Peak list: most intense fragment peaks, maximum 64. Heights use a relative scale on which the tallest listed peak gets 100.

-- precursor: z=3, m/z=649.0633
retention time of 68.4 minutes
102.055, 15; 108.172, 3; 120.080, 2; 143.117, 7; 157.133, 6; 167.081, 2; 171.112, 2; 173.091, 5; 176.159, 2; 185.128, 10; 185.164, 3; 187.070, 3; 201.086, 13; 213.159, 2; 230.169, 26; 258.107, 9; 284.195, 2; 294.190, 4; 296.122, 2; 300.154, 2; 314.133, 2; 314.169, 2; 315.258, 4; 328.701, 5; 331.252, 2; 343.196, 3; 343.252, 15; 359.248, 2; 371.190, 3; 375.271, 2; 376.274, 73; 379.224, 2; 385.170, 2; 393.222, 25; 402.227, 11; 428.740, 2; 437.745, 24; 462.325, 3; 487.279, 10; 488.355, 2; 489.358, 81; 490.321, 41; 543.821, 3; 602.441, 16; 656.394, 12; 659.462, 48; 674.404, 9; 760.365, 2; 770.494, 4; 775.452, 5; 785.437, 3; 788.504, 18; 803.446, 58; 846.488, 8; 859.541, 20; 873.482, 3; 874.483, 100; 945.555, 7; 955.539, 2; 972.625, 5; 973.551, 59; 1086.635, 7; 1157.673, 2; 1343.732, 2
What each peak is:
102.055,E immonium
120.080,F immonium
143.117,internal AV-CO
157.133,internal IA-CO
171.112,internal AV
173.091,internal EA-CO
185.128,internal IA
185.164,internal VI-CO
187.070,internal EG
201.086,internal EA
213.159,internal VI
230.169,tag ion
258.107,internal AEG
284.195,internal AVI
296.122,internal PSE-H2O
300.154,internal EAV
314.133,internal PSE
314.169,internal IAE
315.258,a1
343.252,b1
359.248,y1-NH3
371.190,internal IAEG
376.274,y1
385.170,internal PSEA
462.325,a2
489.358,y2
490.321,b2
602.441,y3
656.394,b4-H2O
659.462,y4
674.404,b4
770.494,y5-H2O
775.452,a5
785.437,b5-H2O
788.504,y5
803.446,b5
846.488,a6
859.541,y6
874.483,b6
945.555,a7
955.539,b7-H2O
972.625,y7
973.551,b7
1086.635,b8
1157.673,b9
1343.732,b11
ID: (+229.16)-LFPSEAVIAEGILK(+229.16), probability 0.99
Mods: a TMT 6/10/11-plex tag on the N-terminus and a TMT 6/10/11-plex tag on K14
Chemical formula: C86[13C]8H155N17[15N]2O24
Explained intensity: 87%
Bond coverage: 12 of 13
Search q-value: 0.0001
Protein: Amphoterin-induced protein 2 (AMIGO2, Q86SJ2)
Protein positions: 485-498

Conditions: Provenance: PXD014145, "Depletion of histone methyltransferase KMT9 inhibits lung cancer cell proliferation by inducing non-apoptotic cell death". The sample under study is from Homo sapiens. Recorded for this sample: strain: A549; material: cells; time: 3 days after transfection; medium: DMEM with 10% fetal calf serum; mixed conditions: siControl and siKMT9alpha knock-down, 4 replicates each. Protease: trypsin. The instrument was Q Exactive, and the fragmentation method was HCD.